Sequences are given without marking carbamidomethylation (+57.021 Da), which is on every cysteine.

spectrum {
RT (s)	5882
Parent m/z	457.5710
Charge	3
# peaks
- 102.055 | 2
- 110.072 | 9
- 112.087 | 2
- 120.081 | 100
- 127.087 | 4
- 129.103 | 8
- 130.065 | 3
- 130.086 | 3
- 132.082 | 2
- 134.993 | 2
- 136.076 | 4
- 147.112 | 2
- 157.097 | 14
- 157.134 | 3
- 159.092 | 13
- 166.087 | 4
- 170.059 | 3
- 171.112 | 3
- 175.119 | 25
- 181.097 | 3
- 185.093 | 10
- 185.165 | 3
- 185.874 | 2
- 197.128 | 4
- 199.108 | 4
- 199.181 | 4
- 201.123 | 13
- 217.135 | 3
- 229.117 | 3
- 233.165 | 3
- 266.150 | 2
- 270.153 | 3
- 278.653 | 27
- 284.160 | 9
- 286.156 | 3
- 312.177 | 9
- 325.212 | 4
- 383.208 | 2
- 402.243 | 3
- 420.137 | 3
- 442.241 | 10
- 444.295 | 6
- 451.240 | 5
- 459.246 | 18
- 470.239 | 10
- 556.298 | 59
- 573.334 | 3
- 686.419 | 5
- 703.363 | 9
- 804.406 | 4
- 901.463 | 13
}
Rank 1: SPVWPTFPFHR
Reliability: high, 99%
PTMs: none
Elemental formula: C68H91N17O14
Theoretical neutral mass: 1369.6931 Da
Error: -1.4 ppm
Explained intensity: 79%
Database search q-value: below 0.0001
Protein's organism: Homo sapiens
Residues the ladder does not order: S1-P2
Labelled peaks:
mz,ion
175.119,y1 +R
312.177,y2 +H
459.246,y3 +F
556.298,y4 +P
278.653,y4(2+)
703.363,y5 +F
804.406,y6 +T
901.463,y7 +P
451.240,y7(2+)
185.093,b2 +SP
284.160,b3 +V
470.239,b4 +W
266.150,b3-H2O
157.097,a2
442.241,a4
171.112,internal PT-CO
181.097,internal PT-H2O
197.128,internal PV
199.108,internal PT
286.156,internal VW
383.208,internal PVW
110.072,immonium H
112.087,immonium R-NH3
120.081,immonium F
159.092,immonium W

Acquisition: The material is from Homo sapiens. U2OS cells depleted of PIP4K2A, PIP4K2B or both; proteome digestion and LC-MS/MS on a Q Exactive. Experimental condition: strain: U2OS; material: cells. Digested with trypsin. The experiment used Q Exactive as its mass spectrometer.